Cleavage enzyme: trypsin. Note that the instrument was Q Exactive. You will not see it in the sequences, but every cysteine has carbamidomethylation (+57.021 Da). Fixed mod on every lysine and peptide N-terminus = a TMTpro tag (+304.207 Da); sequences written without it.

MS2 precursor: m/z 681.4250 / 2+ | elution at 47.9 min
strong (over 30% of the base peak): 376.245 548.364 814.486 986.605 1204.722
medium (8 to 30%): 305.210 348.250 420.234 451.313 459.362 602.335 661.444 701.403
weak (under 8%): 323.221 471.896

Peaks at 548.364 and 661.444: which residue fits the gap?
Delta = 113.080; match: leucine or isoleucine (L/I) (residue mass 113.084).

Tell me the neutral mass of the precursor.
1360.835 Da, the result of (m/z minus 1.00728) times 2.

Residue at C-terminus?
K, lysine.

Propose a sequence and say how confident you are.
ATSHLPK
P(correct): 98%

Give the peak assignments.
451.31 -> y1, 548.36 -> y2, 661.44 -> y3, 376.25 -> b1, 348.25 -> a1, 305.21 -> cleaved tag

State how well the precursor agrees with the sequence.
The theoretical m/z is 681.4235, which gives an error of +2.3 ppm.

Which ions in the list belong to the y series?
y1, y2 and y3.

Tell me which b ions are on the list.
b1.

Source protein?
Ubiquitin carboxyl-terminal hydrolase 53 (USP53, Q70EK8), residues 954 to 960.